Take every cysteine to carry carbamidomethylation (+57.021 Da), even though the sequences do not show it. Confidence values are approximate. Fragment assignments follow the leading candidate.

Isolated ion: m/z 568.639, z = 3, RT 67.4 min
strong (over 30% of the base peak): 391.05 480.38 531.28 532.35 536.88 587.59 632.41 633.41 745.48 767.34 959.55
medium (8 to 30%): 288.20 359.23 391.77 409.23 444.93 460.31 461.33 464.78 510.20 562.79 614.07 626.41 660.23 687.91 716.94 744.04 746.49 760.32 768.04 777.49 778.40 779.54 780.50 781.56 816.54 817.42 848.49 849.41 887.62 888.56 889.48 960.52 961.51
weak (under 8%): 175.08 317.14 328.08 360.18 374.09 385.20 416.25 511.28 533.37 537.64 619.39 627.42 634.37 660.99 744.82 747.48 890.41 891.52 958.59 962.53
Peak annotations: 460.31: y4, 531.28: y5 +A, 632.41: y6 +T, 745.48: y7 +I, 816.54: y8 +A, 887.62: y9 +A, 958.59: y10 +A, 817.42: b9, 409.23: b9(2+), 888.56: b10 +A, 959.55: b11 +A, 587.59: b13(2+) +IT, 744.04: b16(2+) +AEL, 779.54: b17(2+) +A, 614.07: b14-H2O(2+), 562.79: precursor-H2O(3+), 889.48: b10 iso1, 960.52: b11 iso1
Sequence: VSGAGCTLAAAITAELAK (confidence 99%)
Mods: only the fixed ones; Molecular formula: C72H126N20O25S; Matched intensity: 45%; Bond coverage: 9 of 17; Measured neutral mass: 1702.895 Da; Stretches of unproven order: V1-L8, E15-L16

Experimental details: The analysed material came from Cutibacterium granulosum DSM 20700. Proteins were digested with trypsin. The instrument was Orbitrap Fusion Lumos, and the fragmentation method was CID. Fragment m/z values are accurate only to about 0.5.